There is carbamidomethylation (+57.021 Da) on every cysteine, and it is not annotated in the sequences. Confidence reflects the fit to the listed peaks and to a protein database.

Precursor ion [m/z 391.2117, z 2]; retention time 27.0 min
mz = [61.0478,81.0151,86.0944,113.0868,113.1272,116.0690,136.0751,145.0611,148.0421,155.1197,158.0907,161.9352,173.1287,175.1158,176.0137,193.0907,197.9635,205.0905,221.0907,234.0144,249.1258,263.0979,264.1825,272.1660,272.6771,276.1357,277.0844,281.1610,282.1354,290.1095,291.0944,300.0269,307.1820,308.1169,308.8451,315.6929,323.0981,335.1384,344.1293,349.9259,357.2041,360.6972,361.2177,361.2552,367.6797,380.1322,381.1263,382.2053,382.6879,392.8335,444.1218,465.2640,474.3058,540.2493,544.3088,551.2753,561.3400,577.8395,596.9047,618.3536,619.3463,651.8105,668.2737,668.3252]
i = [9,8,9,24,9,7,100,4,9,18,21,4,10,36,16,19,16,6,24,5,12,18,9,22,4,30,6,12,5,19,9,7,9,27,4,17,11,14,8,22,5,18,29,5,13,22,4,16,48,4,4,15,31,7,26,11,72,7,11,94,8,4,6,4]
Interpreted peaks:
- y1 +R, 175.1158
- y3 +SV, 361.2177
- y4 +L, 474.3058
- y5 +S, 561.3400
- y6 +G, 618.3536
- b2 +YG, 221.0907
- b3 +S, 308.1169
- y1-NH3, 158.0907
- y5-NH3, 544.3088
- y5-H2O++, 272.1660
- b3-H2O, 290.1095
- precursor-H2O++, 382.2053
- int GS, 145.0611
- L/I immonium, 86.0944
- Y immonium, 136.0751
Matches:
1) YGSLSVR	98%
Mods: none; Formula: C34H56N10O11; Error: -5.3 ppm; Intensity explained: 49%; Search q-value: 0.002; Precursor neutral mass: 780.409 Da; Order not shown by the fragments: S5-V6

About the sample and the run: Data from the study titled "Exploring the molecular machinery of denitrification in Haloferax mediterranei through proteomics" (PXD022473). Sample origin: Haloferax mediterranei ATCC 33500. The sample: strain: R-4 (ATCC 33500); material: membrane fraction (detergent micelles); genotype: wild type; treatment: anaerobic with 50 mM nitrate (denitrifying); time: 6 days anaerobic incubation; medium: 20% salt water with 0.5% yeast extract; extract: Triton X-100 solubilised membrane proteins; method: reversed-phase peptide LC, positive ESI QTOF, Auto MS/MS. The protease used was trypsin. Fragmentation | CID.